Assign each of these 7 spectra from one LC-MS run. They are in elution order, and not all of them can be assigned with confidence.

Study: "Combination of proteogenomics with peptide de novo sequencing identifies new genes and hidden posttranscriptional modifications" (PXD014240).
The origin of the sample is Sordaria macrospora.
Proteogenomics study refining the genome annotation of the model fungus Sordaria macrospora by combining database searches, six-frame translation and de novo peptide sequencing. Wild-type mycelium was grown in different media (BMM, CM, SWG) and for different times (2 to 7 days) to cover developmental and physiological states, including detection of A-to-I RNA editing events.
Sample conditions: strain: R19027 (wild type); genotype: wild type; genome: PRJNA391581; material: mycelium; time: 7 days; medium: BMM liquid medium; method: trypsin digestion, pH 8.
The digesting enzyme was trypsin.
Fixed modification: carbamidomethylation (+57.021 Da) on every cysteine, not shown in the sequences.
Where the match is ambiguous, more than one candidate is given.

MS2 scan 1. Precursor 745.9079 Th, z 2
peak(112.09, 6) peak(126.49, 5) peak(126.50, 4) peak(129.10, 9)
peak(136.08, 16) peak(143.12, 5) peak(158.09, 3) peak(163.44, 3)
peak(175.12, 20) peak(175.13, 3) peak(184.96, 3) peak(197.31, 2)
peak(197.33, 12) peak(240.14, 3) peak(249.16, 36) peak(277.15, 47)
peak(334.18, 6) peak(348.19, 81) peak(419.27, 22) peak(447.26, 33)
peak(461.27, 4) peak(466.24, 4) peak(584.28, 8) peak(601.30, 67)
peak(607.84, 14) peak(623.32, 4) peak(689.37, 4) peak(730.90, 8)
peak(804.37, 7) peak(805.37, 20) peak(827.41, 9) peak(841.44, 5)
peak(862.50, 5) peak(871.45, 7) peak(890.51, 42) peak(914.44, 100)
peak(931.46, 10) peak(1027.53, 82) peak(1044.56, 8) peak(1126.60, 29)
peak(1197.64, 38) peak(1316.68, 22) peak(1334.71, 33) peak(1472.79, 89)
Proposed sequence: LYAVISSRPGQSGR, 0.99
Monoisotopic mass: 1489.8001 Da; Bond coverage: 8 of 13; Observed mass: 1489.801 Da
Peak identities: y9-NH3 (914.44) | y10-NH3 (1027.53) | b3 (348.19) | y6 (601.30) | b2 (277.15) | b8 (890.51) | y12-NH3 (1197.64) | a2 (249.16) | b4 (447.26) | y11-NH3 (1126.60) | b13 (1316.68) | a4 (419.27) | y1 (175.12) | immonium Y (136.08) | y12 2+ (607.84) | y9 (931.46) | y8-NH3 (827.41) | b10 (1044.56) | y6-NH3 (584.28) | immonium R-NH3 (112.09) | int(YAV) (334.18) | y13 2+ (689.37) | y9 2+ (466.24) | y1-NH3 (158.09)

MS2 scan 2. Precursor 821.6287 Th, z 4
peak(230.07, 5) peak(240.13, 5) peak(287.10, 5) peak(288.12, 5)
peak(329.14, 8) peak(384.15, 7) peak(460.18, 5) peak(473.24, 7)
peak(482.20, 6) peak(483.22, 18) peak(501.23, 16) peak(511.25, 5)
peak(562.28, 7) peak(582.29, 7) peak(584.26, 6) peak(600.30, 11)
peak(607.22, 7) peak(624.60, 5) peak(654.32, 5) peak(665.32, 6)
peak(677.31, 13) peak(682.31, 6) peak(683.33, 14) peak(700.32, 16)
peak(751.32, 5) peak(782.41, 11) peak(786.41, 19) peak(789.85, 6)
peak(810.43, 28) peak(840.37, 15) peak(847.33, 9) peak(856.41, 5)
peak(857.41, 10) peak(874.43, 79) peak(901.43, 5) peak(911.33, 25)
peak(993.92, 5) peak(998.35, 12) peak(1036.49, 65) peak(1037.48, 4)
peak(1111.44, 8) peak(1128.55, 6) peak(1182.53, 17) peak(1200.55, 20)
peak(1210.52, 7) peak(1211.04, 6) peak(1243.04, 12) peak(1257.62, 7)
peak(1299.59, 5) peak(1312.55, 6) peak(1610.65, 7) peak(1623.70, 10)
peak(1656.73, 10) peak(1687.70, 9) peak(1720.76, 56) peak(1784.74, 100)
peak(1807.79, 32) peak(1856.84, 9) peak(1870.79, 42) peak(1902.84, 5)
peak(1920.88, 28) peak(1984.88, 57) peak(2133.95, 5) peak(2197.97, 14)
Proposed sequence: TADGGVVTVGGGDGGVLSPGEGGM[Oxidation]NHDPM[Oxidation]NGAGRR, 0.90
Monoisotopic mass: 3282.4742 Da; Bond coverage: 11 of 34; Observed mass: 3282.486 Da
Peak identities: y17 (1784.74) | y8 (874.43) | y19 (1984.88) | y17-CH4SO (1720.76) | y18-CH4SO (1807.79) | y8-CH4SO (810.43) | b15 (1200.55) | b6-H2O (483.22) | b15-H2O (1182.53) | b6 (501.23) | b8-H2O (683.33) | y22 (2197.97) | b7 (600.30) | b9-H2O (782.41) | y16-CH4SO (1623.70) | y16 (1687.70) | int(DGGV) (329.14) | b7-H2O (582.29) | a6 (473.24) | b5-H2O (384.15) | y14 2+ (751.32) | int(GGGD) (287.10) | b3 (288.12) | y18 3+ (624.60)

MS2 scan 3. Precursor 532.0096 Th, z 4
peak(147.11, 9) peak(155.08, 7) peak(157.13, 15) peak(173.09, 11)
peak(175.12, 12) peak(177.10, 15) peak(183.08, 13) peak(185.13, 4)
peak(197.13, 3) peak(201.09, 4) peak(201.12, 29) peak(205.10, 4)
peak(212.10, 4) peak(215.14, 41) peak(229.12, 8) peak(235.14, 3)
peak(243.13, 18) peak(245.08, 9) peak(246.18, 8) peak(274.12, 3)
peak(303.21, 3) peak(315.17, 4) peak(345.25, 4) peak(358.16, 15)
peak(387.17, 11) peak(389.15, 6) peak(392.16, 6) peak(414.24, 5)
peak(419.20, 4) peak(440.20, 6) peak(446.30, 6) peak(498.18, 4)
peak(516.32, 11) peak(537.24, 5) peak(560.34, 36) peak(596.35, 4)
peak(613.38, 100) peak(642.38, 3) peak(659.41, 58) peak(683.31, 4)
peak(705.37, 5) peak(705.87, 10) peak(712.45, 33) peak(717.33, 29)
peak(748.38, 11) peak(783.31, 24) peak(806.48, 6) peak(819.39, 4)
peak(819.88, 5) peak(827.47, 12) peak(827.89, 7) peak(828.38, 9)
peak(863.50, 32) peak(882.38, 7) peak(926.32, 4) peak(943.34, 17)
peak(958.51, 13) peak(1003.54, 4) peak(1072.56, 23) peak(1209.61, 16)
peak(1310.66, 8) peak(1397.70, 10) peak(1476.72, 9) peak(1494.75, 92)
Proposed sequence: LEDLCPSTHNMDVPNVKR, 0.99
Monoisotopic mass: 2124.0092 Da; Bond coverage: 15 of 17; Observed mass: 2124.009 Da
Peak identities: y5 (613.38) | y13 (1494.75) | a2 (215.14) | y6 (712.45) | int(DL-CO) (201.12) | y9 (1072.56) | b2 (243.13) | y10 (1209.61) | b3 (358.16) | y8 (958.51) | y7 (827.47) | y1 (175.12) | y4 (516.32) | y12 (1397.70) | y13-H2O (1476.72) | int(ED) (245.08) | y11 (1310.66) | int(DL) (229.12) | y14 2+ (827.89) | int(DLC) (389.15) | y7 2+ (414.24) | int(PSTHN) (537.24) | int(PN) (212.10) | y5-NH3 (596.35) | int(HNMD) (498.18) | y2 (303.21) | int(LC) (274.12) | int(VP) (197.13)
Likely co-fragmented peptide: EAGFVNTVVK, 2+, precursor 532.29. Ions: b2 (201.09) | y2 (246.18) | y3 (345.25) | y4 (446.30) | y5 (560.34) | y6 (659.41) | y7 (806.48)

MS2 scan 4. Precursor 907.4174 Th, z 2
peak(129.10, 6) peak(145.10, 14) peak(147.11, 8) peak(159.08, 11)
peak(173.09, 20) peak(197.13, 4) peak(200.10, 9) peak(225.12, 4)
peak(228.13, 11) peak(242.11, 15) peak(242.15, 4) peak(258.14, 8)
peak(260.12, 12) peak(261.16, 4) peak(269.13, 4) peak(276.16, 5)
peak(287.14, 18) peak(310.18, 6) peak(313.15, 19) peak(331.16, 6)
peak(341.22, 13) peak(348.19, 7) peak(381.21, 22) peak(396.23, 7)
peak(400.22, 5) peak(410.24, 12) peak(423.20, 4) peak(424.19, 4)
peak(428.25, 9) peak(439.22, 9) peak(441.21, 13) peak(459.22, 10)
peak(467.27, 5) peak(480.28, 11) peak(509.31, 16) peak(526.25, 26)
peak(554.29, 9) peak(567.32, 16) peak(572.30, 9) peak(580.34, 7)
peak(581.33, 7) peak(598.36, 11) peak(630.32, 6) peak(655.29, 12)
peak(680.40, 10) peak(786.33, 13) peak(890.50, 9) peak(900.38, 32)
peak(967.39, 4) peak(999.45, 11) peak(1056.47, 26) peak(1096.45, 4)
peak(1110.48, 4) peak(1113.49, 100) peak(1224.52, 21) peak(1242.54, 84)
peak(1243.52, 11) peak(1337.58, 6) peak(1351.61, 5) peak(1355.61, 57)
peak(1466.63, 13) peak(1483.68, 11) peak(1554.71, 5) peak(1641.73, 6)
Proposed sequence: TASAQLEGGVNMESYEK, 0.99
Monoisotopic mass: 1812.8200 Da; Bond coverage: 15 of 16; Observed mass: 1812.820 Da
Peak identities: y10 (1113.49) | y11 (1242.54) | y12 (1355.61) | y7 (900.38) | y9 (1056.47) | y4 (526.25) | y11-H2O (1224.52) | b2 (173.09) | b4-H2O (313.15) | int(SAQ) (287.14) | b3-H2O (242.11) | a2 (145.10) | y13-NH3 (1466.63) | y6 (786.33) | b5-H2O (441.21) | y5 (655.29) | b3 (260.12) | int(AS) (159.08) | y13 (1483.68) | y8 (999.45) | b5 (459.22) | int(AQ) (200.10) | b6 (572.30) | b6-H2O (554.29) | y3 (439.22) | y2-H2O (258.14) | y1 (147.11) | y1-H2O (129.10) | b4 (331.16) | y15 (1641.73) | y2 (276.16) | int(SAQL) (400.22) | y14 (1554.71) | int(QL) (242.15) | int(SAQ-H2O) (269.13) | y10-NH3 (1096.45)

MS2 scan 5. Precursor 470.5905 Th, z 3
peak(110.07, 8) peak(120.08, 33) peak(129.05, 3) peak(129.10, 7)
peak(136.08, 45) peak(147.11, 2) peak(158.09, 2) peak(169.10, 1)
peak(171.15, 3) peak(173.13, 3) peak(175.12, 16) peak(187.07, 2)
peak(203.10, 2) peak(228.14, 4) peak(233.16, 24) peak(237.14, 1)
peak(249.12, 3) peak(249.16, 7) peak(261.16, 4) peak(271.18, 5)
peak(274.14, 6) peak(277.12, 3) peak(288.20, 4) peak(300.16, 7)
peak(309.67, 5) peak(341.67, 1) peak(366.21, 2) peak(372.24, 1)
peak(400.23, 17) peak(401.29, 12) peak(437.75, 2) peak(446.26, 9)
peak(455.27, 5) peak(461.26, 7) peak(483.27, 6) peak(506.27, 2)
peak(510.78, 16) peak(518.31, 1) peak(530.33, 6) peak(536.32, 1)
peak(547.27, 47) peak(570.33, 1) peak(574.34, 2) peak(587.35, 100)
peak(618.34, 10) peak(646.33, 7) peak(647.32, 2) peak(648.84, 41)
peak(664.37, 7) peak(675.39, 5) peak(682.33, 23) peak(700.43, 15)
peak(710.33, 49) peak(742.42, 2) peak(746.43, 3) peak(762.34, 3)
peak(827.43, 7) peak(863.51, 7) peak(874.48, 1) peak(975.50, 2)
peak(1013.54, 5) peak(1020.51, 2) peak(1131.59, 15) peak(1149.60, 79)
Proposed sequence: RVSGM[Oxidation]YLGEILR, 0.99
Monoisotopic mass: 1408.7497 Da; Bond coverage: 8 of 11; Observed mass: 1408.750 Da
Peak identities: y5 (587.35) | b6 (710.33) | b5 (547.27) | immonium Y (136.08) | b2-NH3 2+ (120.08) | a6 (682.33) | b4 (400.23) | y1 (175.12) | y6 (700.43) | y3 (401.29) | b6-CH4SO (646.33) | int(LGE) (300.16) | b5 2+ (274.14) | b5-CH4SO (483.27) | y4 (530.33) | y2-NH3 (271.18) | y2 (288.20) | int(GE) (187.07) | y1-NH3 (158.09) | y5-NH3 (570.33) | a4 (372.24)

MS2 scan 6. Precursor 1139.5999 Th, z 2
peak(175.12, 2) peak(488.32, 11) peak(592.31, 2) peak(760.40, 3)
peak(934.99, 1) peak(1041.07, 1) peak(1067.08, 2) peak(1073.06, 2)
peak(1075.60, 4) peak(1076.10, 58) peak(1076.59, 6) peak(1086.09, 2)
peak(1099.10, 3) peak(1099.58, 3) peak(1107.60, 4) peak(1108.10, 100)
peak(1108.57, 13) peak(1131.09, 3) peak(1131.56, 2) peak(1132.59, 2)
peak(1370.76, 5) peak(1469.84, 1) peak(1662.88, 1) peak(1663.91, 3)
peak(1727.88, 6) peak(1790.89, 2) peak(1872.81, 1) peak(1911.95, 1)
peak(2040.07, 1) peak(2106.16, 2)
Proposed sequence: LTGM[Oxidation]SM[Oxidation]RVPTANVSVVDLTVR, 0.60 or none of these, 0.40
Observed mass: 2277.185 Da
Peak identities: y4 (488.32) | y13 (1370.76) | prec-CH4SO 2+ (1107.60) | prec-NH3 2+ (1131.09) | y1 (175.12) | b17 (1790.89) | b20-CH4SO (2040.07) | y14 (1469.84)

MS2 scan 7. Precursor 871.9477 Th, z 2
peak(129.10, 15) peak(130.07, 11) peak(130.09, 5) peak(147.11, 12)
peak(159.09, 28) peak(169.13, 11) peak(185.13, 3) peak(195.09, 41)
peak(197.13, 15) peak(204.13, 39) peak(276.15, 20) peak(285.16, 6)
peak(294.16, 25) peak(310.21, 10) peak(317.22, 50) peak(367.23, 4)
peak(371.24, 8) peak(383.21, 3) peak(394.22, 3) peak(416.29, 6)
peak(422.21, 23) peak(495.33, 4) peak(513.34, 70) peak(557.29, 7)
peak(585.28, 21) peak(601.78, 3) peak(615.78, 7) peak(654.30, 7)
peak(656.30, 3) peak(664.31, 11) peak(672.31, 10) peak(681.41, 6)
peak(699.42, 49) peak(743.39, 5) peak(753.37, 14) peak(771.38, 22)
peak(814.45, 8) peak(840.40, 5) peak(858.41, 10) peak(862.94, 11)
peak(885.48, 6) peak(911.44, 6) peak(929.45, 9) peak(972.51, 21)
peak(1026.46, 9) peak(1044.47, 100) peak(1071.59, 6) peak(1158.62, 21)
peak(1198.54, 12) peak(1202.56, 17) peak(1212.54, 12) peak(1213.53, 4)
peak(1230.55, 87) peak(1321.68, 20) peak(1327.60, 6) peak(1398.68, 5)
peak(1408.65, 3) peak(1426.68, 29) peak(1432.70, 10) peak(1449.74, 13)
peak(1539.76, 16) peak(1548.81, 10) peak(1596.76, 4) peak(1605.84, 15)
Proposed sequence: HGVQYSVSADWPVLGK, 0.99
Monoisotopic mass: 1741.8788 Da; Bond coverage: 15 of 15; Observed mass: 1741.881 Da
Peak identities: b10 (1044.47) | b11 (1230.55) | y5 (513.34) | y3 (317.22) | y6 (699.42) | b2 (195.09) | y2 (204.13) | b13 (1426.68) | immonium W (159.09) | b3 (294.16) | b4 (422.21) | b7 (771.38) | b5 (585.28) | y11 (1158.62) | y9 (972.51) | y12 (1321.68) | b3-H2O (276.15) | a11 (1202.56) | b14 (1539.76) | y15 (1605.84) | y1-H2O (129.10) | int(PV) (197.13) | b7-H2O (753.37) | y13 (1449.74) | y1 (147.11) | b11-H2O (1212.54) | int(PV-CO) (169.13) | prec-H2O 2+ (862.94) | b12 2+ (664.31) | int(PVL) (310.21) | b6 (672.31) | b8 (858.41) | y14 (1548.81) | y13-NH3 (1432.70) | b9 (929.45) | b10-H2O (1026.46) | y7 (814.45) | a5 (557.29) | b6-H2O (654.30) | b11 2+ (615.78) | y8 (885.48) | b9-H2O (911.44) | y10 (1071.59) | y4 (416.29) | int(GVQ) (285.16) | b12 (1327.60) | y1-NH3 (130.09) | a13 (1398.68) | b8-H2O (840.40) | a7 (743.39) | b15 (1596.76) | b11-NH3 (1213.53) | int(PVLG) (367.23) | a4 (394.22) | b13-H2O (1408.65) | int(WPV) (383.21)